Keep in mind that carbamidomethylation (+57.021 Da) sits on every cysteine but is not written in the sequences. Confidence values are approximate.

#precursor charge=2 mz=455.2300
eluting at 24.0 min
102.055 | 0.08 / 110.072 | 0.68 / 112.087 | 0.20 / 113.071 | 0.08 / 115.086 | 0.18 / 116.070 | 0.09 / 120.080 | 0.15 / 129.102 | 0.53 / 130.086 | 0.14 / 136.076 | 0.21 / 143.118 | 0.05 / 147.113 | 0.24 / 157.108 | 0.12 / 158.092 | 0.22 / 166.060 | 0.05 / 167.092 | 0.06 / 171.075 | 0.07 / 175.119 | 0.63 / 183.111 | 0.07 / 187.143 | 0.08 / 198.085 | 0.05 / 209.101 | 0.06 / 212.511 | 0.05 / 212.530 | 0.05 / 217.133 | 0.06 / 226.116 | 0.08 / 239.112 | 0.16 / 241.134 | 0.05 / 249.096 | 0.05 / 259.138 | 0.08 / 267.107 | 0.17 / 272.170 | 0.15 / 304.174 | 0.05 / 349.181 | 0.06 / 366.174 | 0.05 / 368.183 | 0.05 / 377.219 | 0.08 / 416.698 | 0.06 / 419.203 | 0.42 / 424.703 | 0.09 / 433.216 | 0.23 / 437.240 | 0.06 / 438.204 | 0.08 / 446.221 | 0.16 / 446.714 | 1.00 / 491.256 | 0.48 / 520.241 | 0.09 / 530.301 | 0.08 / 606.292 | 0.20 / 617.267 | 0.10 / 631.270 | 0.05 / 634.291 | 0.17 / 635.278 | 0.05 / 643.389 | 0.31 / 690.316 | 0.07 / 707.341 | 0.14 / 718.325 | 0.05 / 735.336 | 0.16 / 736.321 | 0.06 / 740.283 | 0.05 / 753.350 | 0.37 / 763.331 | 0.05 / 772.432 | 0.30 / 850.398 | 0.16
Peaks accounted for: 175.119 y1 +R, 491.256 y4 +TNT, 606.292 y5 +D, 753.350 y6 +F, 304.174 b2 +RF, 419.203 b3 +D, 520.241 b4 +T, 634.291 b5 +N, 735.336 b6 +T, 157.108 y1-H2O, 158.092 y1-NH3, 259.138 y2-NH3, 736.321 y6-NH3, 617.267 b5-NH3, 718.325 b6-NH3, 707.341 a6, 446.221 parent-H2O²⁺, 446.714 parent-NH3²⁺, 112.087 R-NH3 immonium, 120.080 F immonium
Rank 1: RFDTNTR (0.99)
Precursor error: -1.1 ppm | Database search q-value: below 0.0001 | Protein: E3 ubiquitin-protein ligase TRIM7 (Trim7, Q923T7) | Protein's organism: Mus musculus | Precursor neutral mass: 908.445 Da | Residues whose order the peaks leave open: none

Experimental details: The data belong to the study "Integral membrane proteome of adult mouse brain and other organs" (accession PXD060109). Taxon: Mus musculus. Experimental condition: genotype: wild type; material: kidney; extract: integral membrane fraction (carbonate-extracted); time: adult. The proteins were cleaved with trypsin.